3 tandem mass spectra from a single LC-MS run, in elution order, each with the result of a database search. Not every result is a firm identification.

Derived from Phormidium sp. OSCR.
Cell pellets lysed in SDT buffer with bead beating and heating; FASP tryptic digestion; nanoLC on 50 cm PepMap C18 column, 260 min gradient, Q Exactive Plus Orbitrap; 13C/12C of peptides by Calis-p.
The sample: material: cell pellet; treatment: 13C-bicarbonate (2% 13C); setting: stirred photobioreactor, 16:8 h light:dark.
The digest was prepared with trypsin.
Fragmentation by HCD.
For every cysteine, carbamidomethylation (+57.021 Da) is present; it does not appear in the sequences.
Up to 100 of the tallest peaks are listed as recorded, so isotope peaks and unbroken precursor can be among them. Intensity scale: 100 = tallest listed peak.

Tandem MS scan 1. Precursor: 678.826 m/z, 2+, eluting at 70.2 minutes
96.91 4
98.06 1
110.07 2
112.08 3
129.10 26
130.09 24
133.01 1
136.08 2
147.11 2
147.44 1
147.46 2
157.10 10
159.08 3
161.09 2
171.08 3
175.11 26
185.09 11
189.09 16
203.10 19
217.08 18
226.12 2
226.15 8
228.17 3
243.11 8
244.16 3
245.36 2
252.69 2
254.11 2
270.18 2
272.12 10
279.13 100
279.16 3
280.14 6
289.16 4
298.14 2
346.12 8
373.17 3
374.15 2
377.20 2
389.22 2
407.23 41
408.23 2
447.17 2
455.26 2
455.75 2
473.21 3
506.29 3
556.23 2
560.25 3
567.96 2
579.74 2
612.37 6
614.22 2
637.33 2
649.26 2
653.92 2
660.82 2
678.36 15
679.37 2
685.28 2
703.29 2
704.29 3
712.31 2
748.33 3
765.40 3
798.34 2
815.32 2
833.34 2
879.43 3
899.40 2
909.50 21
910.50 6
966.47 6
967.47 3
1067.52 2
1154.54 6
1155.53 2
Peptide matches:
  TTSTSNQMVKPY (prob. 0.99)
Formula: C57H93N15O21S; Calculated monoisotopic mass: 1355.6391 Da; Measured neutral mass: 1355.637 Da; Stretches of unproven order: P11-Y12
Matched peaks: 279.13 y2; 407.23 y3; 175.11 a2; 203.10 b2; 189.09 internal TS; 185.09 b2-H2O; 272.12 b3-H2O; 243.11 internal NQ; 226.15 internal KP; 1154.54 y10; 966.47 y8; 280.14 y2+i; 171.08 internal TS-H2O; 506.29 y4; 373.17 b4-H2O; 765.40 y6; 879.43 y7; 228.17 internal VK; 967.47 y8+i; 374.15 internal NQM; 408.23 y3+i; 1067.52 y9; 161.09 internal TS-CO; 136.08 immonium Y; 637.33 y5; 833.34 b8-H2O; 389.22 y3-H2O; 703.29 b7-NH3

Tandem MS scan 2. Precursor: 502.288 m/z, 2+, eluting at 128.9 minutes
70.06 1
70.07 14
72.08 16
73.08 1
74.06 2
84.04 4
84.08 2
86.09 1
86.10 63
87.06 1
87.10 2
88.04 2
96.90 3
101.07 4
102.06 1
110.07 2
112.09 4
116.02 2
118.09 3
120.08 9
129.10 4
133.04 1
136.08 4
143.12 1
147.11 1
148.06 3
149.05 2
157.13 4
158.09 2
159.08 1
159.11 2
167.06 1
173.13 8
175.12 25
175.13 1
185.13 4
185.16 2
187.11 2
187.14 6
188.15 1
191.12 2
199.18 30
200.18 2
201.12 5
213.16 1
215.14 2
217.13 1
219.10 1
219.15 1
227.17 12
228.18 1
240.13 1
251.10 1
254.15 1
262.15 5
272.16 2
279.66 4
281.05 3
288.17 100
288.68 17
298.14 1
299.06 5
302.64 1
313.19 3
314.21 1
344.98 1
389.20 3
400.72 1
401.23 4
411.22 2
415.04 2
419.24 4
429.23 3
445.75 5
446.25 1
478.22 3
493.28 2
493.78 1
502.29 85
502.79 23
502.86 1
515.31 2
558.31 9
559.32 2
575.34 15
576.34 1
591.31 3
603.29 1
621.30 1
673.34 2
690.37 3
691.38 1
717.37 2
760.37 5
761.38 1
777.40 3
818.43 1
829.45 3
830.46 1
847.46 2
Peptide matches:
  LLSDPFRR (prob. 0.98)
Formula: C45H74N14O12; Calculated monoisotopic mass: 1002.5611 Da; Measured neutral mass: 1002.561 Da; Stretches of unproven order: P5-R7
Matched peaks: 288.17 y4²⁺; 502.29 precursor²⁺; 86.10 immonium L/I; 199.18 a2; 175.12 y1; 502.79 precursor²⁺+i; 288.68 y4²⁺+i; 575.34 y4; 70.07 immonium P; 227.17 b2; 558.31 y4-NH3; 120.08 immonium F; 173.13 internal LS-CO; 760.37 y6-NH3; 445.75 y7²⁺; 201.12 internal LS; 112.09 immonium R-NH3; 279.66 y4-NH3²⁺; 401.23 internal PFR; 777.40 y6; 389.20 y6²⁺; 829.45 b7; 690.37 y5; 429.23 b4; 493.28 precursor-H2O²⁺; 559.32 y4-NH3+i; 87.10 immonium L/I+i; 200.18 a2+i; 673.34 y5-NH3; 88.04 immonium D; 158.09 y1-NH3; 411.22 b4-H2O; 228.18 b2+i; 493.78 precursor-H2O²⁺+i; 314.21 b3; 576.34 y4+i; 691.38 y5+i; 446.25 y7²⁺+i; 830.46 b7+i

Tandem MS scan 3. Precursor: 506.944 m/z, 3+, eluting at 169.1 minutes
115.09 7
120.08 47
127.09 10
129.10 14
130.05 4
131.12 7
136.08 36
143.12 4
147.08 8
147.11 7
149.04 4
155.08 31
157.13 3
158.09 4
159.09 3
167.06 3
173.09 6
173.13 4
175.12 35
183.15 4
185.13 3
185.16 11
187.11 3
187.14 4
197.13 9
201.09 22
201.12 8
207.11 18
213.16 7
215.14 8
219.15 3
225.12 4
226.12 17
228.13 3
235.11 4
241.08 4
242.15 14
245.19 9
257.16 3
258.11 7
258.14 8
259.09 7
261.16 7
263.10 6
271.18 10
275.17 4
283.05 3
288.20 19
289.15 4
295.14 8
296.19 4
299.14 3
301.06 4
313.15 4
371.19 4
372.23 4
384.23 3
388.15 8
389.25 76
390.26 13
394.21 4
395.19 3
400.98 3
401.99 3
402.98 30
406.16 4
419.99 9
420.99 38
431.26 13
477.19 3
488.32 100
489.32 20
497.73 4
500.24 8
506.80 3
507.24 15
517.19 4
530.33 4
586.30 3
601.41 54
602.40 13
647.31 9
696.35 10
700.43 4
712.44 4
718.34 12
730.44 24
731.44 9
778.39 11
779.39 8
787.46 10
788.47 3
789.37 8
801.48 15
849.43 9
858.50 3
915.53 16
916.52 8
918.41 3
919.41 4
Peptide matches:
  LQEEFAAELSLLR (prob. 0.75)
Measured neutral mass: 1517.810 Da
Matched peaks: 488.32 y4; 601.41 y5; 120.08 immonium F; 175.12 y1; 730.44 y6; 489.32 y4+i; 288.20 y2; 801.48 y7; 242.15 b2; 602.40 y5+i; 718.34 b6; 271.18 y2-NH3; 731.44 y6+i; 647.31 b5; 388.15 internal EEF-H2O; 789.37 b7; 500.24 b4; 371.19 b3; 158.09 y1-NH3; 225.12 b2-NH3; 712.44 y6-H2O; 406.16 internal EEF; 918.41 b8